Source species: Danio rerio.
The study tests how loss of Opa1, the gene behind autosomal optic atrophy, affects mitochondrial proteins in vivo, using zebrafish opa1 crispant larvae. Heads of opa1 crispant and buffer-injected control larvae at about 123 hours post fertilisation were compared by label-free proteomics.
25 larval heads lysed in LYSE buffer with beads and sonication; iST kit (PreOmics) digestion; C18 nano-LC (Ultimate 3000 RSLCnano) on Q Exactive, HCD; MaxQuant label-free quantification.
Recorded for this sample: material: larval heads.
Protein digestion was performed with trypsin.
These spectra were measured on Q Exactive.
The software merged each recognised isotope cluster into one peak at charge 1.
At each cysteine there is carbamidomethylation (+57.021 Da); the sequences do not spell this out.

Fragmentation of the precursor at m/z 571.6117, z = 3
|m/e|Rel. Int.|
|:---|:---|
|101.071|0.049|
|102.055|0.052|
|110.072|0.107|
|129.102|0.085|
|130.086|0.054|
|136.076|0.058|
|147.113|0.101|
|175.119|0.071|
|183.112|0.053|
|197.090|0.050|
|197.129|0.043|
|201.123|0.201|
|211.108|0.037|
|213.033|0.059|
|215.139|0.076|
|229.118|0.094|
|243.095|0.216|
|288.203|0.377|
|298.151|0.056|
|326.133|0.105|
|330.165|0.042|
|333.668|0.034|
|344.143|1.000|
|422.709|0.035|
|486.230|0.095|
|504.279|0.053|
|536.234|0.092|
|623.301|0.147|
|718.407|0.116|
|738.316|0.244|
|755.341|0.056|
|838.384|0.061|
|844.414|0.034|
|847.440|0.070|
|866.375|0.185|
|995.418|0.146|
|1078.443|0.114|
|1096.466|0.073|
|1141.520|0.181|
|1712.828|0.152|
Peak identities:
101.071,imm. Q
102.055,imm. E
110.072,imm. H
175.119,y_1
288.203,y_2
330.165,internal-ITD
486.230,b_4
504.279,y_4
718.407,y_6
738.316,b_6
838.384,a_7
866.375,b_7
995.418,b_8
1096.466,b_9
1712.828,precursor
Possible identities:
- RAEEHDQETITDLR	0.99
PTMs: none
Chemical formula: C69H113N23O28
Calculated monoisotopic mass: 1711.8125 Da
Precursor error: +0.4 ppm
Bonds covered: 8 of 13
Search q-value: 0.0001
Protein's organism: Danio rerio
Measured neutral mass: 1711.813 Da
Stretches of unproven order: R1-E4, H5-D6, T11-D12